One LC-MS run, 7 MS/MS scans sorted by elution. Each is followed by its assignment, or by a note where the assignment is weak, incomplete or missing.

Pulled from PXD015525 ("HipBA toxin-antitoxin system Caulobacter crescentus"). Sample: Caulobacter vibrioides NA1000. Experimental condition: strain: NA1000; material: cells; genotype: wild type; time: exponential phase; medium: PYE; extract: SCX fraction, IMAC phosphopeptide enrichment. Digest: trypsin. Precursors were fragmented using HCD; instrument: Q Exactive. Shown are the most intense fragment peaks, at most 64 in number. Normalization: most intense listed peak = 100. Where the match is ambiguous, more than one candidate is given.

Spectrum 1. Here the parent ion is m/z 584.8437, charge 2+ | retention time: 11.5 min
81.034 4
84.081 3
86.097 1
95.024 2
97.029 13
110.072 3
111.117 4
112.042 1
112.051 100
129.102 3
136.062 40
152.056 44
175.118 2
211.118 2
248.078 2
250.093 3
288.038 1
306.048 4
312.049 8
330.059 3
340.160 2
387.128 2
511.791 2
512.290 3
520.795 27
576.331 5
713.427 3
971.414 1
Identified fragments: 713.43 -> y6 | 511.79 -> b9++ | 129.10 -> y1-H2O | 211.12 -> b2-NH3 | 340.16 -> b3-NH3 | 576.33 -> precursor-NH3++ | 84.08 -> imm(K-NH3) | 86.10 -> imm(L/I)
Possible identities:
  AREVPEAIRK (0.60)

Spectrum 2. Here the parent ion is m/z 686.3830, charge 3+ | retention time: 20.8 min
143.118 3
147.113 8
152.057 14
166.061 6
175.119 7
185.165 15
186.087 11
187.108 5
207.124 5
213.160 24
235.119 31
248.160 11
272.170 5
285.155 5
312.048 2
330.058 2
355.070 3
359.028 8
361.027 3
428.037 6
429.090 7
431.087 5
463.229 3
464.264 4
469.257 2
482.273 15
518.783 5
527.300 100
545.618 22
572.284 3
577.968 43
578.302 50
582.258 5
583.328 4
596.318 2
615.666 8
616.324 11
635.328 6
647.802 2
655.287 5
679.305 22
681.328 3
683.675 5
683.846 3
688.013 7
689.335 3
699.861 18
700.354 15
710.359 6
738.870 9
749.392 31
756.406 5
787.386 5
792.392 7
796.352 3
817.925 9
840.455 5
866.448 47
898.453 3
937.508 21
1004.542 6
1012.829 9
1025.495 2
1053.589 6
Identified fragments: 175.12 -> y1 | 1053.59 -> y11 | 527.30 -> y11++ | 699.86 -> y14++ | 749.39 -> y15++ | 817.93 -> y16++ | 866.45 -> y17++ | 577.97 -> y17+++ | 615.67 -> y18+++ | 213.16 -> b2 | 1004.54 -> b9 | 518.78 -> y11-NH3++ | 185.17 -> a2 | 463.23 -> PHVE internal | 679.31 -> PHVETD internal | 578.30 -> y17+++ isotope
Possible identities:
  LVIPHVETDPALRGQGAAGR (0.90)

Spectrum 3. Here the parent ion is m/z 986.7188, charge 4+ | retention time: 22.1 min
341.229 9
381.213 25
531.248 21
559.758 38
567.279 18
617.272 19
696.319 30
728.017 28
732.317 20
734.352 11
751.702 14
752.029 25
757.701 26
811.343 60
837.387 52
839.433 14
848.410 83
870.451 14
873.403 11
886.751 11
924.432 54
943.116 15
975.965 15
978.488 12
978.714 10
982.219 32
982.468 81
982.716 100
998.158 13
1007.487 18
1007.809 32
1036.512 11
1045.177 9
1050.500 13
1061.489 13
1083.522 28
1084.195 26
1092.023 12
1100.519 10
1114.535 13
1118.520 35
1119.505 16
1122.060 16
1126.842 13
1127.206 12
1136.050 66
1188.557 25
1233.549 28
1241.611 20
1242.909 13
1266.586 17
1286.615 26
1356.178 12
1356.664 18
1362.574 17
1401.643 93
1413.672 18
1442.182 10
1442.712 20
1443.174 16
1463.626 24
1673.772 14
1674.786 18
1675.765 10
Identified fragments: 381.21 -> y3 | 567.28 -> y5 | 696.32 -> y6 | 811.34 -> y7 | 924.43 -> y8 | 1061.49 -> y9 | 531.25 -> y9++ | 1118.52 -> y10 | 559.76 -> y10++ | 1233.55 -> y11 | 617.27 -> y11++ | 1362.57 -> y12 | 1463.63 -> y13 | 732.32 -> y13++ | 1673.77 -> y15 | 837.39 -> y15++ | 848.41 -> y23+++ | 886.75 -> y24+++ | 341.23 -> b3 | 839.43 -> b8 | 1286.62 -> b13 | 1401.64 -> b14 | 1100.52 -> b21++ | 1136.05 -> b22++ | 757.70 -> b22+++ | 1356.18 -> b26++ | 1413.67 -> b27++ | 1442.18 -> b28++ | 1007.49 -> b29+++ | 1045.18 -> b30+++ | 1083.52 -> b31+++ | 1188.56 -> b34+++ | 1242.91 -> b35+++ | 1266.59 -> b36+++ | 1092.02 -> b21-NH3++ | 982.22 -> precursor-H2O++++ | 982.47 -> precursor-NH3++++ | 982.72 -> precursor-NH3++++ isotope | 1674.79 -> y15 isotope
Possible identities:
  LARNPGTEFAGGDDHRGYALTAPLTEDGHIDEGEYAK (0.99)

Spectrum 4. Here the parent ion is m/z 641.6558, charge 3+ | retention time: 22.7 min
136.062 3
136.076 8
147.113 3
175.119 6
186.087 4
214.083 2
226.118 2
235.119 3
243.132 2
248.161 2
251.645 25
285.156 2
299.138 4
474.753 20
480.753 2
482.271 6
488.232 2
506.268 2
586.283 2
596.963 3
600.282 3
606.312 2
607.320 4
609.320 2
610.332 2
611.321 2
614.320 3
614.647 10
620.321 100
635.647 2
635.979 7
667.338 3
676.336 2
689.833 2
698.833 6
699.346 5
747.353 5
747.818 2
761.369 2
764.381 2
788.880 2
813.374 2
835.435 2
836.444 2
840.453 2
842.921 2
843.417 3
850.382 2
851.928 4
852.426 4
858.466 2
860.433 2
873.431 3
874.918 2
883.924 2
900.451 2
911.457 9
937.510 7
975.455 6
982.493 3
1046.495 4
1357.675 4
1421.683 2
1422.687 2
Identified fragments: 175.12 -> y1 | 251.65 -> y4++ | 764.38 -> y6 | 474.75 -> y8++ | 689.83 -> y12++ | 883.92 -> y15++ | 761.37 -> b6 | 860.43 -> b7 | 975.46 -> b8 | 488.23 -> b8++ | 1046.50 -> b9 | 1421.68 -> b12 | 874.92 -> b15++ | 243.13 -> y4-NH3++ | 600.28 -> y5-NH3 | 747.35 -> y6-NH3 | 851.93 -> y15-CH4SO++ | 610.33 -> b5-CH4SO | 843.42 -> b7-NH3 | 911.46 -> b8-CH4SO | 982.49 -> b9-CH4SO | 1357.68 -> b12-CH4SO | 620.32 -> precursor-CH4SO+++ | 635.65 -> precursor-H2O+++ | 635.98 -> precursor-NH3+++ | 852.43 -> y15-CH4SO++ isotope | 1422.69 -> b12 isotope
Possible identities:
  RM(+15.99)LQESVDALFDNGRR (0.99)

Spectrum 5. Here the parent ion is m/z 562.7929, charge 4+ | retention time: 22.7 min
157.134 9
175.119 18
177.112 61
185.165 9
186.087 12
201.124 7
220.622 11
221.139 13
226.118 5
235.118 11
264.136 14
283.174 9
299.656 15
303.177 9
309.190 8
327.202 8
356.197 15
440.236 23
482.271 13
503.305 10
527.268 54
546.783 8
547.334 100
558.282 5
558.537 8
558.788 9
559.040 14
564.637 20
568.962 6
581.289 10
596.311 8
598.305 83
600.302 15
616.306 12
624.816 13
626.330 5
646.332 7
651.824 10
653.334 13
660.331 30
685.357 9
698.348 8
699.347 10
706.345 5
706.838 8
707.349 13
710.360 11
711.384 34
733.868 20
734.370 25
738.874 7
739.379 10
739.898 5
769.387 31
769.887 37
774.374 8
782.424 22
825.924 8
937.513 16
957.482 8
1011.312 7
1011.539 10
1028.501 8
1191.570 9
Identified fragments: 175.12 -> y1 | 303.18 -> y2 | 440.24 -> y3 | 220.62 -> y3++ | 527.27 -> y4 | 264.14 -> y4++ | 598.31 -> y5 | 299.66 -> y5++ | 711.38 -> y6 | 356.20 -> y6++ | 782.42 -> y7 | 558.28 -> y10++ | 707.35 -> y18+++ | 624.82 -> b10++ | 660.33 -> b11++ | 733.87 -> b12++ | 769.39 -> b13++ | 825.92 -> b14++ | 734.37 -> y13-H2O++ | 558.79 -> b9-NH3++ | 616.31 -> b10-NH3++ | 651.82 -> b11-NH3++ | 1028.50 -> b18-H2O++ | 558.54 -> precursor-NH3++++ | 201.12 -> LS internal | 769.89 -> b13++ isotope
Possible identities:
  KYDLSREQLDAFALASHQR (0.99)

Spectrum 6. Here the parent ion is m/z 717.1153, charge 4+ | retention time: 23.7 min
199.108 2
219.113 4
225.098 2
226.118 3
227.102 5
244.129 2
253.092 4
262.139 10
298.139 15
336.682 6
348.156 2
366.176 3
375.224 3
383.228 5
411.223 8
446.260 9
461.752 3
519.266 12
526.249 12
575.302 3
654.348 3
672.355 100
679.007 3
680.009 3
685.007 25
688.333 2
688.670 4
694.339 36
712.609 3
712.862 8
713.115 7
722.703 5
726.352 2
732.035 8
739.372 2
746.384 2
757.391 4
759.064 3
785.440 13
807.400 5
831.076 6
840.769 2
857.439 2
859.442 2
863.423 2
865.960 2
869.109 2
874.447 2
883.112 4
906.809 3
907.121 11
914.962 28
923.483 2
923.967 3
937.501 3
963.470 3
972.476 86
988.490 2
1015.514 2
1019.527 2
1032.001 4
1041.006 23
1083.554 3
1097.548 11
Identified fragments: 262.14 -> y2 | 375.22 -> y3 | 446.26 -> y4 | 575.30 -> y5 | 672.36 -> y6 | 336.68 -> y6++ | 785.44 -> y7 | 461.75 -> y8++ | 519.27 -> y9++ | 883.11 -> y23+++ | 219.11 -> b2 | 348.16 -> b3 | 746.38 -> b6 | 874.45 -> b7 | 757.39 -> b13++ | 914.96 -> b16++ | 972.48 -> b17++ | 1041.01 -> b18++ | 694.34 -> b18+++ | 1097.55 -> b19++ | 732.04 -> b19+++ | 807.40 -> b21+++ | 831.08 -> b22+++ | 907.12 -> b24+++ | 244.13 -> y2-H2O | 654.35 -> y6-H2O | 963.47 -> b17-H2O++ | 1032.00 -> b18-H2O++ | 712.61 -> precursor-H2O++++ | 712.86 -> precursor-NH3++++ | 199.11 -> PE-CO internal | 225.10 -> DH-CO internal | 226.12 -> QP internal | 227.10 -> PE internal | 253.09 -> DH internal | 298.14 -> PEA internal | 366.18 -> DHL internal | 411.22 -> LPEA internal | 526.25 -> PEAID internal | 713.12 -> precursor-NH3++++ isotope
Possible identities:
  FAELERQPGTLRDSIDDHLPEAIDK (0.99)

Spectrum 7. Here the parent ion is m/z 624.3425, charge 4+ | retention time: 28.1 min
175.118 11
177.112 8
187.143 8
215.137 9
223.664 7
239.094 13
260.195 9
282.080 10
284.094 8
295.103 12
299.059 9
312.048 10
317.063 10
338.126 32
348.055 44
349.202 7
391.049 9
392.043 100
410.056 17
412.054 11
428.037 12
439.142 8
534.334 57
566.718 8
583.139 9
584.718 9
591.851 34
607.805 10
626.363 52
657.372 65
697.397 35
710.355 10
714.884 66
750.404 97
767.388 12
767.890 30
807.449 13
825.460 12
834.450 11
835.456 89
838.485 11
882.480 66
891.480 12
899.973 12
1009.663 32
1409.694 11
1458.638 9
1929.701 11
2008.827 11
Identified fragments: 175.12 -> y1 | 534.33 -> y9++ | 591.85 -> y10++ | 657.37 -> y11++ | 714.88 -> y12++ | 750.40 -> y13++ | 835.46 -> y15++ | 626.36 -> b5 | 697.40 -> b6 | 349.20 -> b6++ | 825.46 -> b7 | 882.48 -> b8 | 838.49 -> y7-NH3 | 807.45 -> b7-H2O | 1409.69 -> b13-H2O | 187.14 -> LT-CO internal | 215.14 -> LT internal
Possible identities:
  LRLNEAQGLADMDVLTPVLNRR (0.90)